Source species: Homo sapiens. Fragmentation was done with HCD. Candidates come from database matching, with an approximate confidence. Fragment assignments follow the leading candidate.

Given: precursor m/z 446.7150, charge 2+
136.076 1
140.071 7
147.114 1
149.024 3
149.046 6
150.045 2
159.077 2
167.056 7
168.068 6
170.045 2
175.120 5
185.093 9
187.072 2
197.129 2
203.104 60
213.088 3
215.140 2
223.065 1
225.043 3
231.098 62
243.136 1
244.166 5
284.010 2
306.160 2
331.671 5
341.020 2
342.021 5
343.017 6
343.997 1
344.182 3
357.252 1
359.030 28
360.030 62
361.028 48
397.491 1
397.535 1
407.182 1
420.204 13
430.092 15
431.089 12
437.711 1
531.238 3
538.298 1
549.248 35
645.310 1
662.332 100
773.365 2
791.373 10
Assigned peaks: {"175.120": "y1 +R", "306.160": "y2 +M", "420.204": "y3 +N", "549.248": "y4 +E", "662.332": "y5 +I", "331.671": "y5++", "791.373": "y6 +E", "231.098": "b2 +TE", "344.182": "b3 +I", "531.238": "y4-H2O", "645.310": "y5-NH3", "773.365": "y6-H2O", "213.088": "b2-H2O", "203.104": "a2", "437.711": "p-H2O++", "215.140": "internal-EI-CO", "243.136": "internal-EI"}
Proposed sequence: TEIENMR, very strong
Elemental formula: C35H61N11O14S | Theoretical neutral mass: 891.4120 Da | Precursor error: +3.8 ppm | Matched intensity: 56% | Protein match: Pre-mRNA-processing factor 39 (PRPF39, Q86UA1) | Position in protein: 304-310